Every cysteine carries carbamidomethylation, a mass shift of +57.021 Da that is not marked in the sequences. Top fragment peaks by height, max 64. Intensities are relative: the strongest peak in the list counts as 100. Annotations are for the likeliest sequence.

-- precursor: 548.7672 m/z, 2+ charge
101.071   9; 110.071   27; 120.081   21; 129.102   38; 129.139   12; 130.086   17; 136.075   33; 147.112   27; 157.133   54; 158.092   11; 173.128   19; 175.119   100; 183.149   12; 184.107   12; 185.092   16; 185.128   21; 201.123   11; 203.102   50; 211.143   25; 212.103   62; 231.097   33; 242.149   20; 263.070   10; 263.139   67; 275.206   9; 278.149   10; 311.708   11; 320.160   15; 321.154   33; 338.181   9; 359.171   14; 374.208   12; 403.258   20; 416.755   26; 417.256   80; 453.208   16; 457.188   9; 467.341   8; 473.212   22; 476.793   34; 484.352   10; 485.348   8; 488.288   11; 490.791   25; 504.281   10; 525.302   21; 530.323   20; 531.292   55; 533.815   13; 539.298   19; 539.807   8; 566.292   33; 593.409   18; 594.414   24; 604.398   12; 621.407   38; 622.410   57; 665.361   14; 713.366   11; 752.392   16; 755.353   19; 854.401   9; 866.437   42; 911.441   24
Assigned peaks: 175.119 = y1, 453.208 = y3, 566.292 = y4, 665.361 = y5, 752.392 = y6, 866.437 = y7, 231.097 = b2, 158.092 = y1-NH3, 203.102 = a2, 136.075 = immonium Y
Candidate peptides: {"TENSVLYDR": 0.99}
Mods: none; Precursor mass error: +0.2 ppm; Explained intensity: 22%; Backbone bonds with an ion: 6 of 8; Order not fixed by the main ion series: T1-E2, Y7-D8

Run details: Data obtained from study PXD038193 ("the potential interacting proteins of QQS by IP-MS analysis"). Species of origin: Arabidopsis thaliana. Sample conditions: material: anthers; time: flower stage 12-15; genotype: wild type; extract: anti-FLAG immunoprecipitation. Protease: trypsin. MS instrument: LTQ | fragmentation: HCD.